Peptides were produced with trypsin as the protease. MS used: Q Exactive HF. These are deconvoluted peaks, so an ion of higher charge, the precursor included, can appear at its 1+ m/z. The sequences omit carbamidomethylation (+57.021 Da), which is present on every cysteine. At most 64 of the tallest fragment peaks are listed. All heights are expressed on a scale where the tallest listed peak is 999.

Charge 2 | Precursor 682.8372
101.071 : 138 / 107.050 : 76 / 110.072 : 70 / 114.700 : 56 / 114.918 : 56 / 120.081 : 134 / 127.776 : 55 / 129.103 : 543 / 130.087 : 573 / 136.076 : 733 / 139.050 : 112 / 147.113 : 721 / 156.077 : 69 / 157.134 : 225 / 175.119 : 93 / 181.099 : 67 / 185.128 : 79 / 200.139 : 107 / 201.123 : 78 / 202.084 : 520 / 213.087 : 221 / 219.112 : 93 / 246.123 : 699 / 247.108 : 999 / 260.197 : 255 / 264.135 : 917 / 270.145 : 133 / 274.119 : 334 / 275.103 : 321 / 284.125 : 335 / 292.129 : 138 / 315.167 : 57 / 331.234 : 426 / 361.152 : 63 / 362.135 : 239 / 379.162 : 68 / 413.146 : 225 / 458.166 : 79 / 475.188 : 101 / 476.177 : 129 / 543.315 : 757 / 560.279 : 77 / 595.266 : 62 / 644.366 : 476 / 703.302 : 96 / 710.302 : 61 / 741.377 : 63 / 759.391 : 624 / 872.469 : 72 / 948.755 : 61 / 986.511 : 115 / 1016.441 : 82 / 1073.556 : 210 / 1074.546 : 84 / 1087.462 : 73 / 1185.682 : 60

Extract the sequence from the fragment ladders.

The precursor's neutral mass is 1363.660 Da, given m/z 682.8372 and charge 2+.

Take water plus a proton (19.018) as the start and read the y series from the C-terminus:
y1 147.113: +128.095 = K
y2 260.197: +113.084 = L/I
y3 331.234: +71.037 = A
y5 543.315: +212.081 = a gap consistent with D + P
y6 644.366: +101.051 = T
y7 759.391: +115.025 = D
y8 872.469: +113.078 = L/I
y9 986.511: +114.042 = N
y10 1073.556: +87.045 = S
Between the last y ion and the whole peptide (MH+): 291.11 = a gap consistent with Q + Y

Here is the b series, read from the N-terminus and starting from a proton (1.007):
b2 292.129: +291.122 = a gap consistent with Q + Y
b3 379.162: +87.033 = S

So far the sequence reads [291.122 Da]SNLDT[212.081 Da]ALK, with masses in place of the unread parts. L = Leu or Ile.

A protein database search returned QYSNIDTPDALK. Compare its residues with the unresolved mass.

291.122 = QY (calculated 291.122)
212.081 = PD (calculated 212.080)
Its calculated mass is 1363.662 Da, and the precursor gives 1363.660.

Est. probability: 99%
Interpreted peaks:
| m/z | ion |
|---|---|
| 101.071 | a1+ |
| 129.103 | y1-H2O+ |
| 130.087 | y1-NH3+ |
| 136.076 | immonium Y |
| 147.113 | y1+ |
| 157.134 | int AL-CO |
| 185.128 | int AL |
| 202.084 | int SN |
| 213.087 | int PD |
| 260.197 | y2+ |
| 264.135 | a2+ |
| 274.119 | b2-H2O+ |
| 275.103 | b2-NH3+ |
| 284.125 | int PDA |
| 292.129 | b2+ |
| 315.167 | int SNI |
| 331.234 | y3+ |
| 361.152 | b3-H2O+ |
| 362.135 | b3-NH3+ |
| 379.162 | b3+ |
| 475.188 | b4-H2O+ |
| 476.177 | b4-NH3+ |
| 543.315 | y5+ |
| 644.366 | y6+ |
| 703.302 | b6-H2O+ |
| 741.377 | y7-H2O+ |
| 759.391 | y7+ |
| 872.469 | y8+ |
| 986.511 | y9+ |
| 1016.441 | b9-H2O+ |
| 1073.556 | y10+ |
| 1087.462 | b10-H2O+ |